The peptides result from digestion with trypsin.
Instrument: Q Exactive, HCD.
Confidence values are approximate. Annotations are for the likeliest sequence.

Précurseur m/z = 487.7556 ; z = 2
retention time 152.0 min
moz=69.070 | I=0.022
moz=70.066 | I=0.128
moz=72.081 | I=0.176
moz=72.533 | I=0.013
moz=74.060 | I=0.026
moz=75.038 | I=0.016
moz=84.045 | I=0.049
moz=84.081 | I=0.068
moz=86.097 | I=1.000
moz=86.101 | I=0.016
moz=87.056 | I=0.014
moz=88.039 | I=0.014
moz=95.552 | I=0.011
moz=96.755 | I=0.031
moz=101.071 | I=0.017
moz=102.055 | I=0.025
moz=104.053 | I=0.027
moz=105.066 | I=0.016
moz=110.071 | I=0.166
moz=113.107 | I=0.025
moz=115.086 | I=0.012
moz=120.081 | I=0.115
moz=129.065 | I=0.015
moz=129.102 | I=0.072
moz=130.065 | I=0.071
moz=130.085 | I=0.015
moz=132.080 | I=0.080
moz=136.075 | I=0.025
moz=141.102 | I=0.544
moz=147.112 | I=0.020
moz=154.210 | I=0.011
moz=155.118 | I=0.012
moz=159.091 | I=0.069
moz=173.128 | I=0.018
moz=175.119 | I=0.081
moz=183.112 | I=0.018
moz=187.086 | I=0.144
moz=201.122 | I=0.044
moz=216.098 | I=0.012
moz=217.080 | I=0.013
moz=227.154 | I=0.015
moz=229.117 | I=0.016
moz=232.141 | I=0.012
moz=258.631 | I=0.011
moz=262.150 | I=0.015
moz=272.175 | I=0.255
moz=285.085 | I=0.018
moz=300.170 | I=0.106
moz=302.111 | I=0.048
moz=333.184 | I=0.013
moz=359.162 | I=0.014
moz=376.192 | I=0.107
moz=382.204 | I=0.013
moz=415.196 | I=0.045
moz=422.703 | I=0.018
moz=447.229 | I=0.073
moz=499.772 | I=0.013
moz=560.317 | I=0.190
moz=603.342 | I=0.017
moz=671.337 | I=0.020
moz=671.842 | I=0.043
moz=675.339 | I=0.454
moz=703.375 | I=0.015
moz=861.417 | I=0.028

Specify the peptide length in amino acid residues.
8 residues.

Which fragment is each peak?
[(175.119, "y1+"), (232.141, "y2+"), (333.184, "y3+"), (447.229, "y4+"), (560.317, "y5+"), (675.339, "y6+"), (861.417, "y7+"), (300.170, "b2+"), (415.196, "b3+"), (422.703, "y7-NH3++"), (272.175, "a2+"), (201.122, "int. DL-CO"), (216.098, "int. NT"), (229.117, "int. DL"), (302.111, "int. WD"), (74.060, "T immonium"), (86.097, "L/I immonium"), (87.056, "N immonium"), (88.039, "D immonium"), (159.091, "W immonium")]

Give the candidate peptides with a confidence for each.
LWDLNTGR
Assignment confidence: secure
Close rivals: none

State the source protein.
Small ribosomal subunit protein RACK1 (TRIADDRAFT_37621, B3RW27, Trichoplax adhaerens), residues 90 to 97.

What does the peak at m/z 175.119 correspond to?
The identity of the m/z 175.119 peak is y1+: the last residue (R), charge 1+.

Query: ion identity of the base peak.
It is L/I immonium at m/z 86.097: the immonium ion of leucine or isoleucine.

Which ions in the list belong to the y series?
y1, y2, y3, y4, y5, y6 and y7.